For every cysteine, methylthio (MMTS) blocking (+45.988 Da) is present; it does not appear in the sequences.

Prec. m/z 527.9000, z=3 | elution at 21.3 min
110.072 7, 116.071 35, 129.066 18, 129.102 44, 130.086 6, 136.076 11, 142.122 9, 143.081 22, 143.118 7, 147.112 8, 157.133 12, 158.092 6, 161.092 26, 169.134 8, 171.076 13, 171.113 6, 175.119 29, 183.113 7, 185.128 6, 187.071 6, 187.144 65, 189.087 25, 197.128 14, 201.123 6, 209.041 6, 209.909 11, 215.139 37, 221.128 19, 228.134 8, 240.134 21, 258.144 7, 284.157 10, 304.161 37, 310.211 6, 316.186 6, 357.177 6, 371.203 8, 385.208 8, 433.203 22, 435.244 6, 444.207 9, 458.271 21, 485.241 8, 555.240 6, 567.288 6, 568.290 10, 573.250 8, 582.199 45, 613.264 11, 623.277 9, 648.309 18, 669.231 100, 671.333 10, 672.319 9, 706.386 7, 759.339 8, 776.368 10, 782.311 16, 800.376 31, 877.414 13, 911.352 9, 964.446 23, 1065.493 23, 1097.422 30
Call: GAVEKGEELSCEER
Assignment confidence: confident, 99%
Mods: only the fixed ones; Formula: C62H104N18O26S2; Precursor mass error: -1.8 ppm; Source protein: 14-3-3 protein sigma (SFN, P31947); Observed mass: 1580.678 Da; Order not shown by the fragments: G1-A2, G6-E7
Ion assignments:
129.066 → b2
158.092 → y1-NH3
175.119 → y1
228.134 → b3
304.161 → y2
357.177 → b4
433.203 → y3
444.207 → internal EKGE
582.199 → y4
613.264 → y10++
669.231 → y5
671.333 → b7
782.311 → y6
800.376 → b8
911.352 → y7
1097.422 → y9

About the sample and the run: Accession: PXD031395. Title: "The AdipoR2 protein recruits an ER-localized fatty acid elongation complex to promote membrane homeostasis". Species listed for the study: Caenorhabditis elegans and Homo sapiens. Sample details: strain: HEK293; material: cells; extract: anti-HA immunoprecipitate; method: Q Exactive HF, HCD. The protease here was trypsin. How were the ions fragmented? By HCD.